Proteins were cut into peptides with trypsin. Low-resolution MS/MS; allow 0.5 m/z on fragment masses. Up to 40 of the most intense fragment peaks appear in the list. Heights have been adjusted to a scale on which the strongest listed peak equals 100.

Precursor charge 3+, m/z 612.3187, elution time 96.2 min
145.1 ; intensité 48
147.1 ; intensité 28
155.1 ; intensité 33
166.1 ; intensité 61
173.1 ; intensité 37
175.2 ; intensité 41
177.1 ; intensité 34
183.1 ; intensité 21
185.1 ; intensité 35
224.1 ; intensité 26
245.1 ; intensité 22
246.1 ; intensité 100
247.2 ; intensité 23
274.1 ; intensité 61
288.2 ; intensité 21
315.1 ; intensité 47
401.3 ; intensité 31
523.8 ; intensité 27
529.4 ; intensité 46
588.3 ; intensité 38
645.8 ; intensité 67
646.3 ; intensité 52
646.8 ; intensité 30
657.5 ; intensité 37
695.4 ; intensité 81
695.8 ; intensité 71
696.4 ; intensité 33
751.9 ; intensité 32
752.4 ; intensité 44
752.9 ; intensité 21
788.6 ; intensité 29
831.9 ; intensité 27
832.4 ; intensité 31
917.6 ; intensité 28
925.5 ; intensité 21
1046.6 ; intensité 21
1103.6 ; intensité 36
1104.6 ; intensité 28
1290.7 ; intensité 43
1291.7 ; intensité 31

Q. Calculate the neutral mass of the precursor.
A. That works out to 1833.934 Da: (m/z − 1.00728) × 3.

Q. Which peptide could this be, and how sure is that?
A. ATC[+57.0215]LVDEEEMKKLLR
Match confidence: 99%

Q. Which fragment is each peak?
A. 145.1 (a2), 155.1 (b2-H2O), 173.1 (b2), 175.2 (y1), 224.1 (b4^2), 288.2 (y2), 315.1 (b3-H2O), 401.3 (y3), 523.8 (y8^2), 529.4 (y4), 588.3 (y9^2), 645.8 (y10^2), 657.5 (y5), 695.4 (y11^2), 752.4 (y12^2), 788.6 (y6), 832.4 (y13^2), 917.6 (y7), 1046.6 (y8), 1290.7 (y10), 1291.7 (y10+i)

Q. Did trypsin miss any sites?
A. 2, namely after K11 and K12.

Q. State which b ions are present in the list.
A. b2 and b4.

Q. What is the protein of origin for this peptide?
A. Inter-alpha-trypsin inhibitor heavy chain H1 (Itih1, Q61702), residues 535 to 549.